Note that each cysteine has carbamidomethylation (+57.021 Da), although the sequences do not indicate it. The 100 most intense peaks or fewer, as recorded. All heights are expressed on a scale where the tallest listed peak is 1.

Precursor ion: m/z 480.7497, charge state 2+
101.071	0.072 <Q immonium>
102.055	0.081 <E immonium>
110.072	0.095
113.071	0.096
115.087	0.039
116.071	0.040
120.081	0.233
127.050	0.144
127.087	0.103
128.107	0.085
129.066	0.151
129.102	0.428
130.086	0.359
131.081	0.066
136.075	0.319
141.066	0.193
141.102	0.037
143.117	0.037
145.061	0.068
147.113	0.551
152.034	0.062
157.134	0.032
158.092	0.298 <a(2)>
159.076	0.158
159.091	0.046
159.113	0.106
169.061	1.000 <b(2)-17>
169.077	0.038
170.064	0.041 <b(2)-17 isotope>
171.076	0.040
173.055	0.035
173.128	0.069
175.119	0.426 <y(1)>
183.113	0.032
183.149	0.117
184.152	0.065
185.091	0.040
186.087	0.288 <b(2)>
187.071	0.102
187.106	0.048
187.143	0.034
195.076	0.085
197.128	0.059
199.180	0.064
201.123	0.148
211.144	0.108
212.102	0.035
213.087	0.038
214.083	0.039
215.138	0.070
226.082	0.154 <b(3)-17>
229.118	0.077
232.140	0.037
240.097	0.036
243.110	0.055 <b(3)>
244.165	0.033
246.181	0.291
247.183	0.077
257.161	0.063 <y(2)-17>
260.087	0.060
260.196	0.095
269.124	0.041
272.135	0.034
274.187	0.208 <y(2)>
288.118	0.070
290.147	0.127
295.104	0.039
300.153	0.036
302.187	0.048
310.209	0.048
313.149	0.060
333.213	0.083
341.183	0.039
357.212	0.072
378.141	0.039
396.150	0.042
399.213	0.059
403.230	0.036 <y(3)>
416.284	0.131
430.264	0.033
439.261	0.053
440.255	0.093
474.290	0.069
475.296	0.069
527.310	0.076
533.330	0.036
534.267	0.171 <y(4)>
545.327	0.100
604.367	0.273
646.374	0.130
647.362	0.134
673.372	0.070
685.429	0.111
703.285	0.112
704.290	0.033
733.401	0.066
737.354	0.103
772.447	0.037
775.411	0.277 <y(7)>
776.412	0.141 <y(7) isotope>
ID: GQGAIMEVR
Conf.: near certain
PTMs: none
Elemental formula: C39H69N13O13S
Monoisotopic mass: 959.4859 Da
Precursor error: -1.0 ppm
Protein match: J domain-containing protein (PHATRDRAFT_38015, B7G4P7)
Organism: Phaeodactylum tricornutum
Measured neutral mass: 959.485 Da
Residues the ladder does not order: G1-Q2, A4-I5

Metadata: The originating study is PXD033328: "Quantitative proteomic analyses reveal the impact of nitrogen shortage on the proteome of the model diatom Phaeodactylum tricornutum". The sample was taken from Phaeodactylum tricornutum. Conditions of this sample: strain: Pt1 CCMP2561; material: cells; time: 7 days. The proteins underwent trypsin digestion. Instrument: Q Exactive HF (fragmentation by HCD).